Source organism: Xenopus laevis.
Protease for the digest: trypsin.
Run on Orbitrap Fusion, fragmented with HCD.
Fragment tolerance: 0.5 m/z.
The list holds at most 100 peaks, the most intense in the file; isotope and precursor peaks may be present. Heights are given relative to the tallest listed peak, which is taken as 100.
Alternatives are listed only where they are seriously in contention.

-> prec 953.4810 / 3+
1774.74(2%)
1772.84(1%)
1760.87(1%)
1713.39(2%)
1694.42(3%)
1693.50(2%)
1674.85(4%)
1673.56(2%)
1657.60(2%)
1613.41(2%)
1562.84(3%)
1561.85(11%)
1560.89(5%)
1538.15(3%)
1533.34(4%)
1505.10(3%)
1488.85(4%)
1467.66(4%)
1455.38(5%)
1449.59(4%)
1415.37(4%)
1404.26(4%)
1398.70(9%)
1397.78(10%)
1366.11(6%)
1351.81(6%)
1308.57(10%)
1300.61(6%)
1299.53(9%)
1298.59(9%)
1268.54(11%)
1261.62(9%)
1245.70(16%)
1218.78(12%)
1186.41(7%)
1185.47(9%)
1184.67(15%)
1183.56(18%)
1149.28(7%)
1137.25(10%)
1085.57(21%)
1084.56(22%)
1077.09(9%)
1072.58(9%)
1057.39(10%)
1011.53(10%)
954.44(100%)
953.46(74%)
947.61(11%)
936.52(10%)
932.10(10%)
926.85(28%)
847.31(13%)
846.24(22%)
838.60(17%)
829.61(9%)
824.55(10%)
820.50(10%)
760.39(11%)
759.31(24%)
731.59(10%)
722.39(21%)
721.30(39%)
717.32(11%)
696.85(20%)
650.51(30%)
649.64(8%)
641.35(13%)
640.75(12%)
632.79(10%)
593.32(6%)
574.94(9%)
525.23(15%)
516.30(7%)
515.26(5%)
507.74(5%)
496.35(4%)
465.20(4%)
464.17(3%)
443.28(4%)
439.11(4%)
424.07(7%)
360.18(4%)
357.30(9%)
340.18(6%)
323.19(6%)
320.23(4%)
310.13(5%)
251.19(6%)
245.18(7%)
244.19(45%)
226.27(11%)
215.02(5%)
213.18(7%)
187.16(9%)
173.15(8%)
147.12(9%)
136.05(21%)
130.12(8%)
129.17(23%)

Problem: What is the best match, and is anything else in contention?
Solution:
  RNEDEDSPNKLYTLVTYVPVTNYK (prob. 99%)

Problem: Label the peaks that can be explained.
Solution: imm. Y = 136.05 | y1+ = 147.12 | y2+ = 310.13 | y3+ = 424.07 | b4+ = 515.26 | y4+ = 525.23 | b10++ = 593.32 | y6+ = 721.30 | y6+ 13C = 722.39 | b12++ = 731.59 | b6+ = 759.31 | b6+ 13C = 760.39 | y7+ = 820.50 | b14++ = 838.60 | b7+ = 846.24 | b7+ 13C = 847.31 | prec-H2O+++ = 947.61 | b9+ = 1057.39 | y9+ = 1084.56 | y10+ = 1183.56 | y10+ 13C = 1184.67 | b11+ = 1298.59 | y23++ = 1351.81 | y12+ = 1397.78 | y12+ 13C = 1398.70 | y13+ = 1560.89 | b14-H2O+ = 1657.60 | b15+ = 1774.74